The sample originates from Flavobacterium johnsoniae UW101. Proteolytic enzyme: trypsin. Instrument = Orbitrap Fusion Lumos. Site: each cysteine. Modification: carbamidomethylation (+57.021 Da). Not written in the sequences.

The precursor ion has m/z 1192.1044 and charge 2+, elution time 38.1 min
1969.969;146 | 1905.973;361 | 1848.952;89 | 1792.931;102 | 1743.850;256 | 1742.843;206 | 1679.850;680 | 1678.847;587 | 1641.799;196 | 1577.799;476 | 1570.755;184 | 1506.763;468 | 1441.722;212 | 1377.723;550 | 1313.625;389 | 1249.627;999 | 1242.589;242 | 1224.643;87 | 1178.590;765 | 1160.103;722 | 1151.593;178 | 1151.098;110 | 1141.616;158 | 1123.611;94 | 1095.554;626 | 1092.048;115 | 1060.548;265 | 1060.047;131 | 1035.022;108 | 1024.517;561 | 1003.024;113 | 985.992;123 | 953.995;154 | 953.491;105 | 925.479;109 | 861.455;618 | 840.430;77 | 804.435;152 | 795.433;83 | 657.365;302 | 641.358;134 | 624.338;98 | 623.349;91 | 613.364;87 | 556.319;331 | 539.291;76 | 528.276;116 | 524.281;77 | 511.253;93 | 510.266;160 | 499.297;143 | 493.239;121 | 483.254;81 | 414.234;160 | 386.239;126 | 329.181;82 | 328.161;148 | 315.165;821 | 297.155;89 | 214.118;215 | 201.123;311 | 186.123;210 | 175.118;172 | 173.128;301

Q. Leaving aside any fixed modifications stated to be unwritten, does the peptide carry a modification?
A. Yes, it is modified: oxidation on M13.

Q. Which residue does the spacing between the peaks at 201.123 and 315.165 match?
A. Gap of 114.042 observed, consistent with residue mass 114.043 for asparagine (N).

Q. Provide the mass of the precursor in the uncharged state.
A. 2382.194 Da, where the mass equals 2 times (m/z − 1.00728).

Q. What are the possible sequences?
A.
* TVNVGGITAEKAM[Oxidation]AYGFTGPNLR, 99%

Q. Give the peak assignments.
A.
ion	m/z
a2	173.128
y1	175.118
internal VN-CO	186.123
b2	201.123
internal VN	214.118
b3-H2O	297.155
b3	315.165
internal NVGG	328.161
internal AEK	329.181
a4	386.239
b4	414.234
y4	499.297
b6-H2O	510.266
b6-NH3	511.253
b6	528.276
y5-NH3	539.291
y5	556.319
a7	613.364
b7-H2O	623.349
b7-NH3	624.338
b7	641.358
y6	657.365
b9-H2O	795.433
y7	804.435
y8	861.455
y20-CH4SO++	1003.024
y9	1024.517
y20++	1035.022
y21-CH4SO++	1060.047
y21-CH4SO++ isotope	1060.548
y21++	1092.048
y10	1095.554
b12-H2O	1123.611
b12	1141.616
prec-CH4SO++	1160.103
y11-CH4SO	1178.590
y11	1242.589
y12-CH4SO	1249.627
y12	1313.625
y13-CH4SO	1377.723
y13	1441.722
y14-CH4SO	1506.763
y14	1570.755
y15-CH4SO	1577.799
y15	1641.799
y16-CH4SO	1678.847
y16-CH4SO isotope	1679.850
y16	1742.843
y16 isotope	1743.850
y18-CH4SO	1848.952
y19-CH4SO	1905.973
y19	1969.969